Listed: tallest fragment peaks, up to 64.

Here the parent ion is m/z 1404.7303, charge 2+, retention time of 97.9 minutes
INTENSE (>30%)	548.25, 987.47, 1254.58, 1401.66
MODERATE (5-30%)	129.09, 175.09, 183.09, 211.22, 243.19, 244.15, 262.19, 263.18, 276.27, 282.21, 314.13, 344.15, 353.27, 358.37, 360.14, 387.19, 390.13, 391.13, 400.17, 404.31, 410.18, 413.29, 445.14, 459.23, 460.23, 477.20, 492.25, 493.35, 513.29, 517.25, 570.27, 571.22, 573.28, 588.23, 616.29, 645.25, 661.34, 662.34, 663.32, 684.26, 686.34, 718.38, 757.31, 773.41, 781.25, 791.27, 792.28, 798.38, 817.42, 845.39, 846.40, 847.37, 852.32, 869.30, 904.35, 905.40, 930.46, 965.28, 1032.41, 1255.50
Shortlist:
* VYPIAQC[Carbamidomethyl]NNAYIFPGIGLGVIASGASR (confidence 99%)
Precursor mass error: +1.1 ppm; Bonds covered: 12 of 26; Precursor neutral mass: 2807.446 Da; Stretches of unproven order: V1-P3, I4-I12, P14-I16, G19-V20, G24-A25
Ion assignments:
  175.09 y1
  244.15 y2-H2O
  262.19 y2
  360.14 b3
  390.13 y4
  459.23 y5-H2O
  477.20 y5
  548.25 y6
  661.34 y7
  817.42 y9
  930.46 y10
  987.47 y11
  1032.41 a9
  1254.58 y14
  1255.50 y14 isotope
  1401.66 y15

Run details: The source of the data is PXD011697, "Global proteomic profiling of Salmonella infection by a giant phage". Sample species: Salmonella phage SPN3US. Cells pelleted, boiled in SDS buffer, separated on 12% SDS-PAGE, each lane cut into six slices, reduced (TCEP), alkylated (iodoacetamide), trypsin digested in gel; HPLC-ESI-MS/MS on Orbitrap Fusion Lumos. The sample: material: cells; medium: M9CA medium with glucose. Enzymatic digestion was performed using trypsin. Instrument used: Orbitrap Fusion Lumos. Fragments were measured at unit resolution, so match them within 0.5 m/z.